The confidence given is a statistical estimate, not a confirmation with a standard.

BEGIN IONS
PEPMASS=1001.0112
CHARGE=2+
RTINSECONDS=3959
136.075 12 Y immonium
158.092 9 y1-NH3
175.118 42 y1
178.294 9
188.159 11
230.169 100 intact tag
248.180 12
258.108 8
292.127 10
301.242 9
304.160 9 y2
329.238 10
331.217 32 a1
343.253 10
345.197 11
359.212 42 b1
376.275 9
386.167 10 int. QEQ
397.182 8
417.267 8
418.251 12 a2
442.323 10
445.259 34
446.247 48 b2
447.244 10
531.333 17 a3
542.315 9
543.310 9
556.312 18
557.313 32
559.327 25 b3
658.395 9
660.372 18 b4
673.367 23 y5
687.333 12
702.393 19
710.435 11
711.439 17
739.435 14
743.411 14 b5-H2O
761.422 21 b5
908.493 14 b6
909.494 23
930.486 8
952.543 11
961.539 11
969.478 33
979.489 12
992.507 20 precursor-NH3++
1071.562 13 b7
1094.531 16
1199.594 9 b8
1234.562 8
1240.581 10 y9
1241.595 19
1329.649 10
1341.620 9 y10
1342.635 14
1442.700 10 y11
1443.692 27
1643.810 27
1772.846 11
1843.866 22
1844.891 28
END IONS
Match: (tmt)-ESLTTFYQEQIQER
Match confidence: 99%
Competing matches: none found
Precursor mass error: +1.2 ppm
Explained intensity: 46%
Bond coverage: 11 of 13
Protein match: Kinesin-like protein KIF20A (Kif20a, P97329)
Precursor neutral mass: 2000.008 Da

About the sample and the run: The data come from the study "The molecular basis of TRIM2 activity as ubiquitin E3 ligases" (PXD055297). Species listed for the study: Homo sapiens and Mus musculus. Sample conditions: method: TMT isobaric labelling, high pH reversed-phase fractionation, nanoLC-MS/MS DDA; fraction: fraction 10. The proteins underwent trypsin digestion. Fragmentation by HCD.